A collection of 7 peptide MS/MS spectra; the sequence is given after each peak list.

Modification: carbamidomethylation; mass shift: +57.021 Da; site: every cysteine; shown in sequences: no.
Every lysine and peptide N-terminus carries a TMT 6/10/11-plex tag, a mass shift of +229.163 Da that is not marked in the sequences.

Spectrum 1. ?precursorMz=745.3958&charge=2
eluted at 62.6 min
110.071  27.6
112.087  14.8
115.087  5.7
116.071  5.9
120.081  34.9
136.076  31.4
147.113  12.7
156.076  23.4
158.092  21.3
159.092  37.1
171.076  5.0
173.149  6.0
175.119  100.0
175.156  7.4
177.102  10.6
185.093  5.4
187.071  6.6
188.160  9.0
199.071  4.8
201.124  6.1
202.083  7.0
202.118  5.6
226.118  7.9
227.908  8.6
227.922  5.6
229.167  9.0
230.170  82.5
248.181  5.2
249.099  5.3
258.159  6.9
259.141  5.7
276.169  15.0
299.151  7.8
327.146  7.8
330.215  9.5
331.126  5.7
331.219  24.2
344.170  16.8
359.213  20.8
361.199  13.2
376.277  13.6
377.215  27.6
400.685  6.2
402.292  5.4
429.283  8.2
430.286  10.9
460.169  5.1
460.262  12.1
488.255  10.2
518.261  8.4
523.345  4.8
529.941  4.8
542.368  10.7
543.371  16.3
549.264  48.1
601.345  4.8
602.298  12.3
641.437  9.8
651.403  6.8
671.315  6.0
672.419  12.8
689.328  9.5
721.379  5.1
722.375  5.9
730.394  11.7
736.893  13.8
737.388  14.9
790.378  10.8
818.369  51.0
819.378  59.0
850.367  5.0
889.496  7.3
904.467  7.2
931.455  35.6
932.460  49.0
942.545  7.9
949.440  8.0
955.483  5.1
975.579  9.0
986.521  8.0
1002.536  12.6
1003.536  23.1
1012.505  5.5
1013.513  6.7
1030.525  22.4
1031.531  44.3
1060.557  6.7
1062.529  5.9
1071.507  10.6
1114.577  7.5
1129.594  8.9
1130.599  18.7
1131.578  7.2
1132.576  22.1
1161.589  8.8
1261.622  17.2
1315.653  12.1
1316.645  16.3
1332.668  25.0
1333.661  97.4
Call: EENSEIVVWR [99%]
Theoretical neutral mass: 1488.7775 Da
Intensity explained: 35%
Protein: Sulfhydryl oxidase 2 (QSOX2, Q6ZRP7)
Neutral mass: 1488.777 Da
Peak labels: y1 (175.119); intact tag (230.170); b5 (818.369); immonium W (159.092); b6 (931.455); a1 (331.219); b7 (1030.525); y1-17 (158.092); b1 (359.213); y2-17 (344.170); immonium R-17 (112.087); y2 (361.199); y5 (672.419); y8 (1002.536); b3 (602.298); y3 (460.262); a5 (790.378); b2 (488.255); b4 (689.328); b8 (1129.594); y9 (1131.578); b7-18 M+1 (1013.513); b4-18 (671.315); internal ENS (331.126); b7-18 (1012.505); internal ENSE (460.169)

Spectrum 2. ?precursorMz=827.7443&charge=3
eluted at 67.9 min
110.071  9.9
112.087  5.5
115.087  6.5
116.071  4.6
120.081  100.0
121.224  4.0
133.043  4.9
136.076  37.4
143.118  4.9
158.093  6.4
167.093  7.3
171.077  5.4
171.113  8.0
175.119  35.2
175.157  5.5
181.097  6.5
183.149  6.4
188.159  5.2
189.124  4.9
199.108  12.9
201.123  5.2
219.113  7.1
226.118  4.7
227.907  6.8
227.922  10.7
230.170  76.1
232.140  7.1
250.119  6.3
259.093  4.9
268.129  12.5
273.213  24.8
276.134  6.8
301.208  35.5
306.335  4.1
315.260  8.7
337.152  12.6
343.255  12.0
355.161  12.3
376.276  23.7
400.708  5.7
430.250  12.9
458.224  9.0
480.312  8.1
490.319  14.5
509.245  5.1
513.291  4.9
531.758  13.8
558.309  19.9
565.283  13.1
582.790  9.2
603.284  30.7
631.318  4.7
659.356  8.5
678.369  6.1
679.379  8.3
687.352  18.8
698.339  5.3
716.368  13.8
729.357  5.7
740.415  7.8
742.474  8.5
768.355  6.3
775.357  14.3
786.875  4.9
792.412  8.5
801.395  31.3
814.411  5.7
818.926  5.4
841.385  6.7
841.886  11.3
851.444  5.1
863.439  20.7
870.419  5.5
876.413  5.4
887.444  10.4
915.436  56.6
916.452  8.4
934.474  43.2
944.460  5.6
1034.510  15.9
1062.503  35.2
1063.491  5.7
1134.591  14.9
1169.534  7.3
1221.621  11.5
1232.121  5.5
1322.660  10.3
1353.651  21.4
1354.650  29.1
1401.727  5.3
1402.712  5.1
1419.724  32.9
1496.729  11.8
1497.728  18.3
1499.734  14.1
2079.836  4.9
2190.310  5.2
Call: AEQENNFPTSSIAFLGQNER [99%]
Theoretical neutral mass: 2480.2135 Da
Intensity explained: 55%
Protein: E3 ubiquitin-protein ligase UBR5 (UBR5, O95071)
Neutral mass: 2480.211 Da
Peak labels: immonium F (120.081); intact tag (230.170); b6 (915.436); y8 (934.474); b1 (301.208); y1 (175.119); b7 (1062.503); y13 (1419.724); b5 (801.395); y5 (603.284); a1 (273.213); y7 (863.439); b3 (558.309); b4 (687.352); a7 (1034.510); y10 (1134.591); y6 (716.368); b2 (430.250); internal PT (199.108); y11 (1221.621); a6 (887.444); y12 (1322.660); a4 (659.356); internal LG (171.113); internal AF (219.113); internal PT-18 (181.097); y1-17 (158.093); immonium R-17 (112.087); internal SI (201.123); internal LG-28 (143.118)

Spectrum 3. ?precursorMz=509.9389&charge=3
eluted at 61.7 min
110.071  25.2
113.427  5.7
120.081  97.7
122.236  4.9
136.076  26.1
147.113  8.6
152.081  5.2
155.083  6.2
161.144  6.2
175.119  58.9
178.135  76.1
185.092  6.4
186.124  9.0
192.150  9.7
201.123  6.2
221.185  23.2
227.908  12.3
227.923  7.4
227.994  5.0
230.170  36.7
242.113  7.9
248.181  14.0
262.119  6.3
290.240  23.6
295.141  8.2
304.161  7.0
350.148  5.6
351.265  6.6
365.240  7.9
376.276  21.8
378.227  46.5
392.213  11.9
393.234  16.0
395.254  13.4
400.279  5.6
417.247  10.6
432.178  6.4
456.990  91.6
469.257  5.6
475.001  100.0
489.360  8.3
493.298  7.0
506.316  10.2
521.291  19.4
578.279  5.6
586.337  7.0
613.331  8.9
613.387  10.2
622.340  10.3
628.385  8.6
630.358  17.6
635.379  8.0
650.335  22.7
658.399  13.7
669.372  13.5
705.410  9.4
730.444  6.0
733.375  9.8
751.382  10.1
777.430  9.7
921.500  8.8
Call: YQETFNVIER [99%]
Theoretical neutral mass: 1526.7932 Da
Intensity explained: 35%
Protein: Delta(3,5)-Delta(2,4)-dienoyl-CoA isomerase, mitochondrial (ECH1, Q13011)
Neutral mass: 1526.795 Da
Peak labels: immonium F (120.081); y1 (175.119); intact tag (230.170); immonium Y (136.076); b3 (650.335); b2 (521.291); y5 (630.358); b1 (393.234); y3 (417.247); a3 (622.340); b4 (751.382); b4-18 (733.375); y6 (777.430); y5-17 (613.331); a1 (365.240); a2 (493.298); y2 (304.161)

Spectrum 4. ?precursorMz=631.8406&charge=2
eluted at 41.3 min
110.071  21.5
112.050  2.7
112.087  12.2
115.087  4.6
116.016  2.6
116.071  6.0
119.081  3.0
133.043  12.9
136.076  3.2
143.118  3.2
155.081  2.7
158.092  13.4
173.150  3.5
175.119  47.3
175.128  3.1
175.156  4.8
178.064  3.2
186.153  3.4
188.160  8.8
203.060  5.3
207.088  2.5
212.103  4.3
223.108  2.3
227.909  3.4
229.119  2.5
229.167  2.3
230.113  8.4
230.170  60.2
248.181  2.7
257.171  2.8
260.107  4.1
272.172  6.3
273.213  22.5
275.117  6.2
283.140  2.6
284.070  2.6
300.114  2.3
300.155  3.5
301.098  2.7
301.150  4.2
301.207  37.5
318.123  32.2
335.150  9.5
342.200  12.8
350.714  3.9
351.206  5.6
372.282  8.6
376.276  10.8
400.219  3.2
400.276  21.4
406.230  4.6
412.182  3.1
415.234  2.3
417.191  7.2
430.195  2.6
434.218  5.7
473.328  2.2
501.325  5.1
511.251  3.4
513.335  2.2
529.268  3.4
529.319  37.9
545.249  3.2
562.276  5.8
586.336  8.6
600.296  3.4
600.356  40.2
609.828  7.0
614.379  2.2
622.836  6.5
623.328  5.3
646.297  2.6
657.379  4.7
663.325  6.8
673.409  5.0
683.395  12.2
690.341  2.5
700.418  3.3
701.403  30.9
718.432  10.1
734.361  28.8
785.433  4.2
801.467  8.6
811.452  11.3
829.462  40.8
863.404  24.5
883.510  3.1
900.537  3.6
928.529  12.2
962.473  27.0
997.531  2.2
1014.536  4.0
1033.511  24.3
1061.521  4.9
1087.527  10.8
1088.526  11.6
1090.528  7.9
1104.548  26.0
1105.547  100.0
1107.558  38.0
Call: AVEATQVCR [99%]
Theoretical neutral mass: 1261.6652 Da
Intensity explained: 59%
Protein: Membrane-bound transcription factor site-2 protease (MBTPS2, O43462)
Neutral mass: 1261.667 Da
Peak labels: intact tag (230.170); y1 (175.119); b6 (829.462); b4 (600.356); b3 (529.319); b1 (301.207); y2-17 (318.123); b5 (701.403); y6 (734.361); y8 (962.473); y7 (863.404); a1 (273.213); b2 (400.276); y1-17 (158.092); immonium C(cam) (133.043); b7 (928.529); b5-18 (683.395); immonium R-17 (112.087); b6-18 (811.452); y2 (335.150); a2 (372.282); a6 (801.467); internal TQ (230.113); y3-17 (417.191); y5 (663.325); precursor-18^2 (622.836); y4 (562.276); y3 (434.218); precursor-17^2 (623.328); a3 (501.325); a5 (673.409); internal TQ-18 (212.103); internal ATQ (301.150); internal VC (260.107); a7 (900.537); internal VEA (300.155); internal ATQV (400.219); y4-17 (545.249); internal EATQ (430.195); internal ATQ-18 (283.140); y5-17 (646.297); internal VE (229.119)

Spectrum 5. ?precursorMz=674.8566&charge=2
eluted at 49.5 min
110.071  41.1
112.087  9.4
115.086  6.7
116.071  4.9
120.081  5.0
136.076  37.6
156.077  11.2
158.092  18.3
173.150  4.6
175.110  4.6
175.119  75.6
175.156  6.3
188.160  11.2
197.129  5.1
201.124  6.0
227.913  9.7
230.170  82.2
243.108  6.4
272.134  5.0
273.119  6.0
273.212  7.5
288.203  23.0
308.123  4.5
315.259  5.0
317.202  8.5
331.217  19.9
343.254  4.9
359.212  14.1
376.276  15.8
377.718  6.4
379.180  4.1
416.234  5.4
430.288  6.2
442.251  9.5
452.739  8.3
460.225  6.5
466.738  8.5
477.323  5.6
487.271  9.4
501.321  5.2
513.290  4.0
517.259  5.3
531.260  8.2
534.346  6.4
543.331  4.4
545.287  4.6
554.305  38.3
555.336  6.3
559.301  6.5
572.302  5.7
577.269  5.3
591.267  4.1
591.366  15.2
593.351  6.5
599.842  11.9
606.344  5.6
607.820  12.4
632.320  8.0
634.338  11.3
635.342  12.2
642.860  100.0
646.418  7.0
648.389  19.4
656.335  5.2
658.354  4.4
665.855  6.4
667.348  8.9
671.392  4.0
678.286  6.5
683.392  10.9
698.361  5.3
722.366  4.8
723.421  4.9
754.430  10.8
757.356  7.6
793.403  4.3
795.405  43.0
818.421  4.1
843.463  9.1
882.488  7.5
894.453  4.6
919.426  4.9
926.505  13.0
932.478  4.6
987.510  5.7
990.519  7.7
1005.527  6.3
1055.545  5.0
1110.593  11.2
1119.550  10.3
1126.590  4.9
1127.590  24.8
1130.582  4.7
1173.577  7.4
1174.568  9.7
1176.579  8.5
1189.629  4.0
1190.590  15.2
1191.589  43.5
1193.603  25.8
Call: SLYSDHELR [99%]
Theoretical neutral mass: 1347.6986 Da
Intensity explained: 35%
Protein: Large ribosomal subunit protein mL46 (MRPL46, Q9H2W6)
Neutral mass: 1347.699 Da
Peak labels: intact tag (230.170); y1 (175.119); b5 (795.405); immonium H (110.071); y4 (554.305); immonium Y (136.076); y2 (288.203); y1-17 (158.092); immonium R-17 (112.087); b6^2 (466.738); b1 (317.202); b7^2 (531.260); b3 (593.351); precursor-18^2 (665.855); b2 (430.288); y7 (919.426); b6 (932.478)

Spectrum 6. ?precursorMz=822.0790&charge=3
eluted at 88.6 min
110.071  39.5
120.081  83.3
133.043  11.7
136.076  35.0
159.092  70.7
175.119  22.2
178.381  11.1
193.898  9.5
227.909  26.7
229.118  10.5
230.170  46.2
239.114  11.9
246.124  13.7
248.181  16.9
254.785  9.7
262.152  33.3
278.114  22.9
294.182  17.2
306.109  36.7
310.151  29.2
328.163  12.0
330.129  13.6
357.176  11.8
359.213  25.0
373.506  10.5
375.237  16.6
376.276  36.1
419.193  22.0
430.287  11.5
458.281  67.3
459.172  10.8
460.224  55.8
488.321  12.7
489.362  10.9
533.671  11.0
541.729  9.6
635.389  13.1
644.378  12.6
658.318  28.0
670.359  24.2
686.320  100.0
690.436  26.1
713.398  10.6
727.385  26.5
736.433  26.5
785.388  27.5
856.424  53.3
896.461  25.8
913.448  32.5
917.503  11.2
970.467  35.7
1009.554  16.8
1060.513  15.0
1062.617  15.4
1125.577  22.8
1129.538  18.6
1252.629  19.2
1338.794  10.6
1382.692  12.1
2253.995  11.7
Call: EVPDGENLEQDLCTFLISR [99%]
Theoretical neutral mass: 2463.2154 Da
Intensity explained: 39%
Protein: Phosphatidylinositol 3-kinase catalytic subunit type 3 (PIK3C3, Q8NEB9)
Neutral mass: 2463.215 Da
Peak labels: immonium F (120.081); b2 (458.281); b6 (856.424); intact tag (230.170); b7 (970.467); y2 (262.152); b5 (727.385); y6 (736.433); y7 (896.461); b1 (359.213); b4 (670.359); y1 (175.119); y10 (1252.629); y8 (1009.554); y3 (375.237); y5 (635.389); y4 (488.321); internal ENL (357.176); immonium C(cam) (133.043); a2 (430.287)

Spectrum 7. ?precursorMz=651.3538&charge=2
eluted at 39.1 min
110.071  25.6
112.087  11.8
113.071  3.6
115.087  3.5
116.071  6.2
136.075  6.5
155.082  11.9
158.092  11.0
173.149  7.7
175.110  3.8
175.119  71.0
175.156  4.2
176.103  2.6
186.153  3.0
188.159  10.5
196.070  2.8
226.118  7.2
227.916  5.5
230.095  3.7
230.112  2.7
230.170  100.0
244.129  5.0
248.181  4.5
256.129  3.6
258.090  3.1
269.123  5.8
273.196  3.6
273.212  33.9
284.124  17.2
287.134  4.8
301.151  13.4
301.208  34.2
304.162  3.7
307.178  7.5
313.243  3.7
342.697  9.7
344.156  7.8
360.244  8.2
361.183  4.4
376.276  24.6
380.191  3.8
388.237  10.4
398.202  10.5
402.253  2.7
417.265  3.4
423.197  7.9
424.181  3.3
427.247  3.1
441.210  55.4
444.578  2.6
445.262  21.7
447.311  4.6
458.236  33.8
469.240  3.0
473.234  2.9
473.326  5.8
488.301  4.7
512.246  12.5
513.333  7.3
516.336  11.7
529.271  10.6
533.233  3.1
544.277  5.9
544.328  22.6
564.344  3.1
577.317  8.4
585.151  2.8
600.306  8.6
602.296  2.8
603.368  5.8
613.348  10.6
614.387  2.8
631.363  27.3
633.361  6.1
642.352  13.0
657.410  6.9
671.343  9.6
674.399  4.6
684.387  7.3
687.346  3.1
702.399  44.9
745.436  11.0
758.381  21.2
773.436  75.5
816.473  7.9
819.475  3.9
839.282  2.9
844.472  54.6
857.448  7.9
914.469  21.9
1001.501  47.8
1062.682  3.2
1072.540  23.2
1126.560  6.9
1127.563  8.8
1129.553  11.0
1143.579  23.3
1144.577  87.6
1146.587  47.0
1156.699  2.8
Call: ASGVSAAAPGER [99%]
Theoretical neutral mass: 1300.6938 Da
Intensity explained: 66%
Protein: Isoform 2 of Negative elongation factor B (NELFB, Q8WX92-2)
Neutral mass: 1300.693 Da
Peak labels: intact tag (230.170); b7 (773.436); y1 (175.119); y4-17 (441.210); b8 (844.472); y11 (1001.501); b6 (702.399); b1 (301.208); a1 (273.212); y4 (458.236); b5 (631.363); b4 (544.328); y10 (914.469); b3 (445.262); y8 (758.381); internal PGE (284.124); internal SAAA (301.151); precursor-18^2 (642.352); y5-17 (512.246); internal PG (155.082); immonium R-17 (112.087); a4 (516.336); a7 (745.436); y1-17 (158.092); b5-18 (613.348); y5 (529.271); b2 (388.237); y7 (671.343); y6 (600.306); a2 (360.244); y9 (857.448); a8 (816.473); y3-17 (344.156); b6-18 (684.387); internal APG (226.118); a5 (603.368); internal SGV (244.129); y2-17 (287.134); a6 (674.399); y3 (361.183); y2 (304.162); a3 (417.265); b3-18 (427.247); internal SAA (230.112)

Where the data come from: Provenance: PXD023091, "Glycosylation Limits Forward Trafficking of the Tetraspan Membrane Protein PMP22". The sample is from Homo sapiens. HEK293 cells transfected with myc-PMP22 variants; anti-myc co-IP from CHAPS lysates, chloroform/methanol precipitation, trypsin digestion, TMT 6-plex labelling; MudPIT LC-MS/MS on Q Exactive HF or Exploris 480, DDA HCD. Sample details: strain: HEK293; material: cell lysate; treatment: anti-myc co-immunoprecipitation (PMP22 bait); extract: anti-myc immunoprecipitate; method: TMT 6-plex, MudPIT LC-MS/MS. Digested with trypsin. The fragments were produced by HCD.